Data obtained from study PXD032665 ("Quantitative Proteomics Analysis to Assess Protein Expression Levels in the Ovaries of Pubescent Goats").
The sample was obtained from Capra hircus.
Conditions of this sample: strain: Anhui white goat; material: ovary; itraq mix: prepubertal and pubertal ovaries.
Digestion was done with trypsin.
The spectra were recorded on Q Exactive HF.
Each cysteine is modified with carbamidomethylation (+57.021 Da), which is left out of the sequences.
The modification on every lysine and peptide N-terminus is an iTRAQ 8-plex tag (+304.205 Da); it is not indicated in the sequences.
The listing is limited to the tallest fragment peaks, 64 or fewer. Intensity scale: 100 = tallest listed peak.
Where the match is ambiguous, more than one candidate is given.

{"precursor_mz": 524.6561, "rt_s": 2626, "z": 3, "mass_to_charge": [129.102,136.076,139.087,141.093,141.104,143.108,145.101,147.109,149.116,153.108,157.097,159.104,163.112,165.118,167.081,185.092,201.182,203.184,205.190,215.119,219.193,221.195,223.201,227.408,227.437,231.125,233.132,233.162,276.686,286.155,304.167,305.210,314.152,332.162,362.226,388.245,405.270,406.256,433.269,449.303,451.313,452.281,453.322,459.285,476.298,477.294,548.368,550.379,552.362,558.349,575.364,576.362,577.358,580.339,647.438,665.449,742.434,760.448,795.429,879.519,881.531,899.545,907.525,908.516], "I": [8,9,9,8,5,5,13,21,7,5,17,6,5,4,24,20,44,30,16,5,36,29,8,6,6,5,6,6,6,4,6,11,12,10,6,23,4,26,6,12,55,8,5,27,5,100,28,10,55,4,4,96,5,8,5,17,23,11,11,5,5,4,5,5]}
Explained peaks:
451.31  y1
552.36  y2
276.69  y2(2+)
665.45  y3
899.55  y5
406.26  b1
477.29  b2
576.36  b3
760.45  b5
907.53  b6
647.44  y3-H2O
881.53  y5-H2O
459.29  b2-H2O
558.35  b3-H2O
742.43  b5-H2O
449.30  a2
548.37  a3
879.52  a6
157.10  internal PS-CO
167.08  internal PS-H2O
185.09  internal PS
305.21  cleaved tag
Suggested sequence: TAVPSFLTK, firm, 99%
Molecular formula: C59[13C]14H122N16[15N]2O19; Calculated mass: 1570.9544 Da; Precursor mass error: -5.0 ppm; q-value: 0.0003; Residues the ladder does not order: none